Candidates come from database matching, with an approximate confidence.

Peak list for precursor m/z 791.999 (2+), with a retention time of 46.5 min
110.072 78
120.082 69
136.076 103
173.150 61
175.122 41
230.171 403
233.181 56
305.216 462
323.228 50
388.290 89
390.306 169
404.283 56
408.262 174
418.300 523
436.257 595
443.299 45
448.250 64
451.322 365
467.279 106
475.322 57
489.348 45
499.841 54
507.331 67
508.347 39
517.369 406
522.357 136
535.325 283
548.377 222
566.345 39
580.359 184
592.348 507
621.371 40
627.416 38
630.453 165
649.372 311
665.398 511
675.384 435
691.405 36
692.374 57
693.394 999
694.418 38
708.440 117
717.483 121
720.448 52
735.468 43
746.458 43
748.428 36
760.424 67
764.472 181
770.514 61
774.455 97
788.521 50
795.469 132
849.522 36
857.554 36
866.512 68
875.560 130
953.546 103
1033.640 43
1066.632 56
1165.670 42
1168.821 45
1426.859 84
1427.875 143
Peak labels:
y1 451.32
y2 522.36
y3 708.44
y4 795.47
y5 866.51
y6 953.55
y7 1066.63
y8 1165.67
b1 418.30
b2 517.37
b3 630.45
b4 717.48
b5 788.52
b6 875.56
y3-NH3 691.41
b5-H2O 770.51
b6-H2O 857.55
a1 390.31
tag ion 305.22
Assignment: [+304.2071]-LVISASWAK[+304.2071]
Confidence: very strong
Molecular formula: C62[13C]14H125N13[15N]4O18; Calculated mass: 1581.9740 Da; Cleavages seen: 8 of 8; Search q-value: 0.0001; Taxon: Mus musculus

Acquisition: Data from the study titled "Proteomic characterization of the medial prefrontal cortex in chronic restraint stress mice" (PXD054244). Organism: Mus musculus. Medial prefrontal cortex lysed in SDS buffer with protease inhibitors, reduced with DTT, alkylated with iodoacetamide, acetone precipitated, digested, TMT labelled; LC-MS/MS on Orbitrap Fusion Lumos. Digestion protease: trypsin. Data acquired on Orbitrap Fusion Lumos.